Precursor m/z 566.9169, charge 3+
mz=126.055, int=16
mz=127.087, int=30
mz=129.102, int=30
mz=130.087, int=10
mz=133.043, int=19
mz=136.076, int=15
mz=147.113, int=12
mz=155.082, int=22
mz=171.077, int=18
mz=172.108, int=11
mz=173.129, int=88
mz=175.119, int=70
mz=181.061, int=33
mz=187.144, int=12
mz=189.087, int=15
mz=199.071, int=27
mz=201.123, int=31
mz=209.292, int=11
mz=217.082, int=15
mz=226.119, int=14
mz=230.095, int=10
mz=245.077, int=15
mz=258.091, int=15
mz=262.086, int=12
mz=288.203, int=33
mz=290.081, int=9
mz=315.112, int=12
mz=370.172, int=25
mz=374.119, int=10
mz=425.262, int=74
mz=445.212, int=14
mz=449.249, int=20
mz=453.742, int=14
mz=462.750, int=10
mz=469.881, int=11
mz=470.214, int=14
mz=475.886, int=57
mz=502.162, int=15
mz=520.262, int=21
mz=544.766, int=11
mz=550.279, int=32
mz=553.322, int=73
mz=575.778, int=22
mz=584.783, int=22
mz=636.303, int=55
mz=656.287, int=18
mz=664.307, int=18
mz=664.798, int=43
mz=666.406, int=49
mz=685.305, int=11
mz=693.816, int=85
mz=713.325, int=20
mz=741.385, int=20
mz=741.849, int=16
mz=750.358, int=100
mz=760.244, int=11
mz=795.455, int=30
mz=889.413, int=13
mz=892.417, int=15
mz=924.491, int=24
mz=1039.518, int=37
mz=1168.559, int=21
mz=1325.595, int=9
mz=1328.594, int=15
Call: ESGPC[+57.0215]EDEELQHLR
Certainty: 99%
Modified residues: carbamidomethylation on C5 | Elemental formula: C68H107N21O28S | Precursor error: -1.6 ppm | Explained intensity: 54% | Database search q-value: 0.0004 | Measured neutral mass: 1697.729 Da | Order not shown by the fragments: E1-S2
Ion assignments:
| m/z | ion |
|---|---|
| 127.087 | GP-CO internal |
| 133.043 | C(cam) immonium |
| 155.082 | GP internal |
| 175.119 | y1 |
| 189.087 | a2 |
| 199.071 | b2-H2O |
| 217.082 | b2 |
| 230.095 | PC[+57.0215]-CO internal |
| 245.077 | ED internal |
| 258.091 | PC[+57.0215] internal |
| 262.086 | C[+57.0215]E-CO internal |
| 288.203 | y2 |
| 290.081 | C[+57.0215]E internal |
| 315.112 | GPC[+57.0215] internal |
| 374.119 | EDE internal |
| 425.262 | y3 |
| 453.742 | y7-H2O^2+ |
| 462.750 | y7^2+ |
| 475.886 | y11^3+ |
| 502.162 | PC[+57.0215]ED internal |
| 520.262 | y8^2+ |
| 553.322 | y4 |
| 575.778 | y9-H2O^2+ |
| 584.783 | y9^2+ |
| 656.287 | y10-NH3^2+ |
| 664.798 | y10^2+ |
| 666.406 | y5 |
| 713.325 | y11^2+ |
| 760.244 | PC[+57.0215]EDEE internal |
| 795.455 | y6 |
| 924.491 | y7 |
| 1039.518 | y8 |
| 1168.559 | y9 |
| 1328.594 | y10 |

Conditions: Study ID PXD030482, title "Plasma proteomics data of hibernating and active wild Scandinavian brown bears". The sample material stems from Ursus arctos arctos. Conditions of this sample: material: blood plasma (EDTA); extract: 50K MWCO filter permeate. Digest: trypsin. Precursors were fragmented using HCD; instrument: Q Exactive HF.